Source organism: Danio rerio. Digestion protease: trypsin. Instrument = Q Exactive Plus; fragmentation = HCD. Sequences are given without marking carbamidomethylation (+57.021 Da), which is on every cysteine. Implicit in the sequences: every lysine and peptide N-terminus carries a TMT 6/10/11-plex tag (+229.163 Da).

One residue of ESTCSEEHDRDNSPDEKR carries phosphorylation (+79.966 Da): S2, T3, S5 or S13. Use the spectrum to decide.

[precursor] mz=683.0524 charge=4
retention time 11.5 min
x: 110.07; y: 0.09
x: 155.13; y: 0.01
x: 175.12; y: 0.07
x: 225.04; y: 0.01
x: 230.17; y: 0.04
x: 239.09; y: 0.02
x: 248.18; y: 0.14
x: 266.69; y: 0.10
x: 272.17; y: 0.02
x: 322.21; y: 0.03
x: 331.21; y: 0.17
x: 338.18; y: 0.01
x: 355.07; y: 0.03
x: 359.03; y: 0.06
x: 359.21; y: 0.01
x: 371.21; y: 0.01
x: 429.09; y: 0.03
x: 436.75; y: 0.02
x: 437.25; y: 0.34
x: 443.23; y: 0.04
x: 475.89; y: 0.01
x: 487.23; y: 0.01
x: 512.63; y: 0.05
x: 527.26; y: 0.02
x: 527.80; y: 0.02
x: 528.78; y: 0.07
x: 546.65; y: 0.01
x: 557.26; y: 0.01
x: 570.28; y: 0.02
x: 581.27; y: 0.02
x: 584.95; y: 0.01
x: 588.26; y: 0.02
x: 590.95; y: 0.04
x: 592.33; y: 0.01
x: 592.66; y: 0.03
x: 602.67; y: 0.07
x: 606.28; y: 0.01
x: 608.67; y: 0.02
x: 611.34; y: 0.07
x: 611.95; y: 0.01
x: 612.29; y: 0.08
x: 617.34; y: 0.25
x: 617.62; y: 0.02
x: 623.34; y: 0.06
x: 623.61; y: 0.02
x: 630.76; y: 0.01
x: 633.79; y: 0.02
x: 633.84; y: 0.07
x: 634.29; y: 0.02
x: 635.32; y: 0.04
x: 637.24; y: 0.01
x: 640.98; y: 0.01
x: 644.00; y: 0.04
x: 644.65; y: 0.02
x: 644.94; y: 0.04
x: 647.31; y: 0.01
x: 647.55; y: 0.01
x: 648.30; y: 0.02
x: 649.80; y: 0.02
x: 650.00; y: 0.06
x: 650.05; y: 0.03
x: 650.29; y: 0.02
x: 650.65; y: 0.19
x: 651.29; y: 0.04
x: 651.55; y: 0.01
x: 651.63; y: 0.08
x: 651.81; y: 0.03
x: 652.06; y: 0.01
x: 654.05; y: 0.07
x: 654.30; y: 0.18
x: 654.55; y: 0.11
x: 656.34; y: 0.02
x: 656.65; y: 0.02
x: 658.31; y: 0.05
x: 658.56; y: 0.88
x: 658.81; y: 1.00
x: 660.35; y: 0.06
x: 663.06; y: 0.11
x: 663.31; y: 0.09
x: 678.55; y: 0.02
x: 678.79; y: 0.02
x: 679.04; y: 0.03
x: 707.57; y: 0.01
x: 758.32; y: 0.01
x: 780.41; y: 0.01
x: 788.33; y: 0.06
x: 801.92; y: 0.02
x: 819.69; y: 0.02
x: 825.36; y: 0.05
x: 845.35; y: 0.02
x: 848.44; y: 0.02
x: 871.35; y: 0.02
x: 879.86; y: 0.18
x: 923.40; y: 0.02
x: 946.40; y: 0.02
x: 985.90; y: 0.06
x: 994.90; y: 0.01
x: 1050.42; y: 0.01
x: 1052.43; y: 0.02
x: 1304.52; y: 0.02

S13 fits b11²⁺ at 788.33, b6 at 923.40 and b7 at 1052.43; the alternative, S5, fails to. Modification at S13 explains b11²⁺ at 788.33, b6 at 923.40 and b7 at 1052.43; modification at T3 does not. There is a fit between b11²⁺ at 788.33, b6 at 923.40 and b7 at 1052.43 and S13, and none between b11²⁺ at 788.33, b6 at 923.40 and b7 at 1052.43 and S2. The modification is located at S13, i.e. ESTCSEEHDRDNS[Phospho]PDEKR.

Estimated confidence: very strong, 98%
Assignments: y1 = 175.12, y2²⁺ = 266.69, y3²⁺ = 331.21, y5²⁺ = 437.25, y9³⁺ = 475.89, b1 = 359.21, b6 = 923.40, b7 = 1052.43, b9 = 1304.52, b11²⁺ = 788.33, b12²⁺ = 845.35, y3-H2O²⁺ = 322.21, y7-H3PO4²⁺ = 528.78, b13-H3PO4²⁺ = 879.86, b15-H3PO4²⁺ = 985.90, b16-H3PO4²⁺ = 1050.42, p-H3PO4⁴⁺ = 658.56, p-H2O⁴⁺ = 678.55, p-NH3⁴⁺ = 678.79, immonium H = 110.07, intact tag = 230.17, p-H3PO4⁴⁺+i = 658.81, p-NH3⁴⁺+i = 679.04